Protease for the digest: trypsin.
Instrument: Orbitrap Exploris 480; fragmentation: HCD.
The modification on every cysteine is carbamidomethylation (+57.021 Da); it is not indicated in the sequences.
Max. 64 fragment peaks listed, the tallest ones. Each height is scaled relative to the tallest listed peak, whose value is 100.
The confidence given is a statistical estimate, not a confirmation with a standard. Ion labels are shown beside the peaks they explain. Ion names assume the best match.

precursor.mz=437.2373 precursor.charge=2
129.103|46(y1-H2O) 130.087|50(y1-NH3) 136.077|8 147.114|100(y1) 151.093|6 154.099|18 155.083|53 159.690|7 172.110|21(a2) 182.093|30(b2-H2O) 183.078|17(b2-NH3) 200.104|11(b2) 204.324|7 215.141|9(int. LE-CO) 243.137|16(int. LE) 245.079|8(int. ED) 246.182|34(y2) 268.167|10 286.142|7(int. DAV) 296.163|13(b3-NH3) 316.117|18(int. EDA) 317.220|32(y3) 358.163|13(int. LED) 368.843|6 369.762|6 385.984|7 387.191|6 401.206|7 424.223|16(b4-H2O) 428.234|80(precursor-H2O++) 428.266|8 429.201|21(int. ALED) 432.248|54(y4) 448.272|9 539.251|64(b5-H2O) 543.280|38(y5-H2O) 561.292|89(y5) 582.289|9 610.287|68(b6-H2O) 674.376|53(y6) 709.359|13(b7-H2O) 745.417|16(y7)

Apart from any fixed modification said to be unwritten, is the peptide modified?
None.

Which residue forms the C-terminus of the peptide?
Residue: lysine (K).

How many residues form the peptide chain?
It has 8 residues.

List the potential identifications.
QALEDAVK
Certainty: secure, 99%

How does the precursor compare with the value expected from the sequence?
The m/z should be 437.2374 in theory, so the error is -0.3 ppm.

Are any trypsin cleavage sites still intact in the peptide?
No, none.